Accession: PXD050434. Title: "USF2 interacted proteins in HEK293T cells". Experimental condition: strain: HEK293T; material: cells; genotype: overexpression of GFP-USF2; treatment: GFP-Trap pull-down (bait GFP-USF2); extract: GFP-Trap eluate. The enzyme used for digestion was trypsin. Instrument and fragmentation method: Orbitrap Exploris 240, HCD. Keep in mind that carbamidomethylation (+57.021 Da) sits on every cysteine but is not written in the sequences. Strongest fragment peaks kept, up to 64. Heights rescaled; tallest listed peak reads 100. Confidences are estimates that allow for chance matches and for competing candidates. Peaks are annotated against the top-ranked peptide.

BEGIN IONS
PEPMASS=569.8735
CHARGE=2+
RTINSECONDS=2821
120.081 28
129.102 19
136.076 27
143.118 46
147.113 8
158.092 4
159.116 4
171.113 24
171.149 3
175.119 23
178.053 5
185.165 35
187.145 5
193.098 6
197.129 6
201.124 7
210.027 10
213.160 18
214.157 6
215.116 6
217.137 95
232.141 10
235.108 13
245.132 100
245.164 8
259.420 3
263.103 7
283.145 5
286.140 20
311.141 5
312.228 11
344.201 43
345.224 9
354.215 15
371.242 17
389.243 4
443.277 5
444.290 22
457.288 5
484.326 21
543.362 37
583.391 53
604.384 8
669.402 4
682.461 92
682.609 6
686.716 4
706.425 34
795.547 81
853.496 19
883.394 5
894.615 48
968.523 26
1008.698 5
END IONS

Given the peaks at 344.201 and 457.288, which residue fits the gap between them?
It works out to 113.087, which fits leucine or isoleucine (L/I) (residue mass 113.084).

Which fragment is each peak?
{"158.092": "y1-17", "175.119": "y1", "185.165": "internal-LV-28", "197.129": "internal-PV", "213.160": "internal-LV", "217.137": "a2", "245.132": "b2", "312.228": "internal-VIV", "344.201": "b3", "354.215": "y3-17", "371.242": "y3", "457.288": "b4", "484.326": "y4", "583.391": "y5", "682.461": "y6", "795.547": "y7", "894.615": "y8"}

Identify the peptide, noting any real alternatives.
#1 MLVIVVLPVR (near certain, 99%)

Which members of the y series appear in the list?
y1, y3, y4, y5, y6, y7 and y8.